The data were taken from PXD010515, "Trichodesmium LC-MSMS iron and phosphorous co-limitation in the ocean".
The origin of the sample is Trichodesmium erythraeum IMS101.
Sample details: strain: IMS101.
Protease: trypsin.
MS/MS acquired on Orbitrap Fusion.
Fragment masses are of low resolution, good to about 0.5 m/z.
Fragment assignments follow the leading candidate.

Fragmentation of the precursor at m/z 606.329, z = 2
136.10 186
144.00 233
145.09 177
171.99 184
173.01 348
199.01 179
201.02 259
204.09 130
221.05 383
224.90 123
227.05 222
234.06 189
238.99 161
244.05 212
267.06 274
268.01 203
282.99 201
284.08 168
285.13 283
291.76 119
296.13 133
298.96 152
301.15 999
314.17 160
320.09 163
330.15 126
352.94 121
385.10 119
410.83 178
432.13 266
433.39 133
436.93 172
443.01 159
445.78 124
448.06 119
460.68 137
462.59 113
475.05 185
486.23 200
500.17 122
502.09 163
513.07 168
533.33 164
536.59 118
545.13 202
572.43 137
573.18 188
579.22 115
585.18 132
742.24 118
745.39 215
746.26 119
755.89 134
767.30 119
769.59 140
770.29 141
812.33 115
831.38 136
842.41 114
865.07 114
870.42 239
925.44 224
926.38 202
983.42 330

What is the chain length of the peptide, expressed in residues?
The peptide has 11 residues.

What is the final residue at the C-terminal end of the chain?
Residue: lysine (K).

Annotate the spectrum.
204.09 [y2], 301.15 [y3], 432.13 [y4], 545.13 [y5], 745.39 [y7], 173.01 [b2], 320.09 [b3], 746.26 [y7 isotope]

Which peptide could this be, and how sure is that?
1) TAFFSILMPGK, 0.99

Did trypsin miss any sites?
It has none.

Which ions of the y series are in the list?
y2, y3, y4, y5 and y7.

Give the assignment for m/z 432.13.
Peak m/z 432.13 -> y4: the last 4 residues (MPGK), charge 1+.

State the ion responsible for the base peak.
The signal at m/z 301.15 is annotated y3: the last 3 residues (PGK), charge 1+.